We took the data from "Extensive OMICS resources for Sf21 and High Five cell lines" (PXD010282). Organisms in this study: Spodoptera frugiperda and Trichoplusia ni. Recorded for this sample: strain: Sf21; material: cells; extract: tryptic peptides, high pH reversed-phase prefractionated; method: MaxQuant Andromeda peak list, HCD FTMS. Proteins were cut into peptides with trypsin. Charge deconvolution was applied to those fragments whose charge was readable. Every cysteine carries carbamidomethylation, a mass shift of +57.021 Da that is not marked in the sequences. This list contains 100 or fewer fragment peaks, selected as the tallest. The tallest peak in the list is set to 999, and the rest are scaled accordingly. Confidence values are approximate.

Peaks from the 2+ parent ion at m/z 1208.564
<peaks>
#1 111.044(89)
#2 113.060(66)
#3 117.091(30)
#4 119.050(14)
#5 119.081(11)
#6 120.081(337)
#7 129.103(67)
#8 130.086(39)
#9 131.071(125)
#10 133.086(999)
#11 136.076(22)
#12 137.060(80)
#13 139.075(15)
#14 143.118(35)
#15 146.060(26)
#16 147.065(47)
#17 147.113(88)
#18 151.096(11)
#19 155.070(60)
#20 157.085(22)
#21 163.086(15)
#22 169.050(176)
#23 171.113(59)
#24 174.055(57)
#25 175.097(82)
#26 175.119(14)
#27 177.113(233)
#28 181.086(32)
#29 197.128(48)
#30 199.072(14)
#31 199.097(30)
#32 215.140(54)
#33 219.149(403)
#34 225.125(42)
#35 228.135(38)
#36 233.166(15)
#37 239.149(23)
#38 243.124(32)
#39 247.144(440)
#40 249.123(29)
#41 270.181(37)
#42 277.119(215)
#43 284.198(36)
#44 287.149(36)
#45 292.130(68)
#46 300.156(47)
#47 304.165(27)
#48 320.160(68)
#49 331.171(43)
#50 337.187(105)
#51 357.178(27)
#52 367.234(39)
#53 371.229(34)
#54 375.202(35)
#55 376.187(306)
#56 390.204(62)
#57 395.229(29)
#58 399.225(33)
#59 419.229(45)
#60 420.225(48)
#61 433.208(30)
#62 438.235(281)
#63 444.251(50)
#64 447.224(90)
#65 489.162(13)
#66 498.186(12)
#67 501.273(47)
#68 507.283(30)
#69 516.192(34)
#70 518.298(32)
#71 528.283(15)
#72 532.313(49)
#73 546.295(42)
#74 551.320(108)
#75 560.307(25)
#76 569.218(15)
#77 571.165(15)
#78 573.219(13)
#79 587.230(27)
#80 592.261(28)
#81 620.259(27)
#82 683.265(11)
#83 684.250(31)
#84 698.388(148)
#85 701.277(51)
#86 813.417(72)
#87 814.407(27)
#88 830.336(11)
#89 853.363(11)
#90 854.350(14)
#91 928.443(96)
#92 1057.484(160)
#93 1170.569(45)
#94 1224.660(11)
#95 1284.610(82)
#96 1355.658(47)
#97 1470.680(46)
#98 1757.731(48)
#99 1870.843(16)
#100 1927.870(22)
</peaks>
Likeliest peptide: VFELGLGDDDANIEDDFITW(+3.99)K 0.90
Formula: C108H158N24O39
Explained intensity: 54%
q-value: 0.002
Precursor neutral mass: 2415.113 Da
Marked peaks: {"b2": 247.144, "a2": 219.149, "immonium F": 120.081, "b3": 376.187, "y3": 438.235, "internal-FE": 277.119, "y8": 1057.484, "y5": 698.388, "y4": 551.320, "y2": 337.187, "y7": 928.443, "internal-FELG": 447.224, "y1": 147.113, "y10": 1284.610, "y6": 813.417, "internal-TW(+3.99)": 292.130, "y2-NH3": 320.160, "y1-H2O": 129.103, "internal-FEL": 390.204, "internal-LG": 171.113, "internal-IT": 215.140, "internal-IT-H2O": 197.128, "y3-H2O": 420.225, "y11": 1355.658, "internal-ELG": 300.156, "y12": 1470.680, "y9": 1170.569, "b5": 546.295, "y1-NH3": 130.086, "internal-NI": 228.135, "internal-LGL": 284.198, "internal-LG-CO": 143.118, "a5": 518.298, "internal-FE-CO": 249.123, "internal-NIE": 357.178, "y17": 1927.870, "y16": 1870.843, "b5-H2O": 528.283}